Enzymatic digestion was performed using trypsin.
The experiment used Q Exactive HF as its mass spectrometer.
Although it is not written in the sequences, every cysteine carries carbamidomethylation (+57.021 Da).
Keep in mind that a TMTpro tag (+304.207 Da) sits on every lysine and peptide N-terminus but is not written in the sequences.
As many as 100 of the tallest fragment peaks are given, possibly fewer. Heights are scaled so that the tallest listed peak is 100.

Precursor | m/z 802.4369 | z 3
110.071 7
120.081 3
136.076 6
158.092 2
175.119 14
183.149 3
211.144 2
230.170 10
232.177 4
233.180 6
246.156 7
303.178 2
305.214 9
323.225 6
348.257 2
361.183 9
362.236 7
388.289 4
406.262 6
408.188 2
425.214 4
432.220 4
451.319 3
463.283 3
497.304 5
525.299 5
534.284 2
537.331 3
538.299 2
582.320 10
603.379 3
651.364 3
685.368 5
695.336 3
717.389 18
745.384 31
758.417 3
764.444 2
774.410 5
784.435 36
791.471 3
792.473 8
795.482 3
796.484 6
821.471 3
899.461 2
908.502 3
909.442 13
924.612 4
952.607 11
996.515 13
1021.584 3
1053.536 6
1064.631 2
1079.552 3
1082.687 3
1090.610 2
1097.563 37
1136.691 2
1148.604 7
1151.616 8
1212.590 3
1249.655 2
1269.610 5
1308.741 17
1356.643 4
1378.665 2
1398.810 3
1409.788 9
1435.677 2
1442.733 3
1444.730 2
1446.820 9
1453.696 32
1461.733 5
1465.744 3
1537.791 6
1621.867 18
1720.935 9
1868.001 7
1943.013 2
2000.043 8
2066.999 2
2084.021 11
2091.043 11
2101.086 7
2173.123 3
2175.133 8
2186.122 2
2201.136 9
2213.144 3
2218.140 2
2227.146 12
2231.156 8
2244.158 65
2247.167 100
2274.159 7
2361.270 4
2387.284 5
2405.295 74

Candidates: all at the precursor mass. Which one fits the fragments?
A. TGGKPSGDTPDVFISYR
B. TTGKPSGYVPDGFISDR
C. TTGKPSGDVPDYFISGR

TGGKPSGDTPDVFISYR (A). Looking at matched b and y ions, we get 23 for A, 4 for B and 5 for C.

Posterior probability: 0.99
Peak identities: parent at 2405.30 | y9 at 1097.56 | y6 at 784.44 | y13 at 1453.70 | b11 at 1621.87 | b8 at 1308.74 | y1 at 175.12 | y8 at 996.52 | b4 at 952.61 | b9 at 1409.79 | whole tag at 305.21 | b12 at 1720.94 | y16 at 2000.04 | b13 at 1868.00 | b1 at 406.26 | immonium Y at 136.08 | y5 at 685.37 | y11 at 1269.61 | y3 at 425.21 | y12 at 1356.64 | a4 at 924.61 | immonium F at 120.08 | b2 at 463.28 | y9-H2O at 1079.55 | y10 at 1212.59 | y13-H2O at 1435.68 | y7 at 899.46 | b6 at 1136.69 | y4 at 538.30 | y1-NH3 at 158.09 | y3-NH3 at 408.19 | y15 at 1943.01